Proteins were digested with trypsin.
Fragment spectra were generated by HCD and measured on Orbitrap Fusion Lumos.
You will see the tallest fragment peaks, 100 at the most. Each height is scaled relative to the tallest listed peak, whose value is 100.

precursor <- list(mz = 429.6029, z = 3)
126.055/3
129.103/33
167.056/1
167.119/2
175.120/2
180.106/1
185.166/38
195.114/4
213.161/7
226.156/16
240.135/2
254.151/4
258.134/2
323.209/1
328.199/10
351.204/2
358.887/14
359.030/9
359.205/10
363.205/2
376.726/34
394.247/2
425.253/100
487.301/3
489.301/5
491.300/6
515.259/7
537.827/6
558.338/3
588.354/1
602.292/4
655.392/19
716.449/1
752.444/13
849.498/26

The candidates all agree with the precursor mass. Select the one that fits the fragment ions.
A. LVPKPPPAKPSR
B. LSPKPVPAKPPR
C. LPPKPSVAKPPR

A, LVPKPPPAKPSR. b and y ions matched to peaks: 14 for A, 1 for B and 1 for C.

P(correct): 0.99
Matched peaks: {"167.119": "internal PP-CO", "175.120": "y1", "180.106": "y3++", "185.166": "a2", "195.114": "internal PP", "213.161": "b2", "226.156": "internal PK", "323.209": "internal PKP", "328.199": "y6++", "358.887": "y10+++", "359.205": "y3", "363.205": "internal PPPA", "376.726": "y7++", "394.247": "internal PPAK", "425.253": "y8++", "487.301": "y4", "489.301": "y9++", "491.300": "internal PPPAK", "537.827": "y10++", "558.338": "y5", "588.354": "internal PKPPPA", "655.392": "y6", "752.444": "y7", "849.498": "y8"}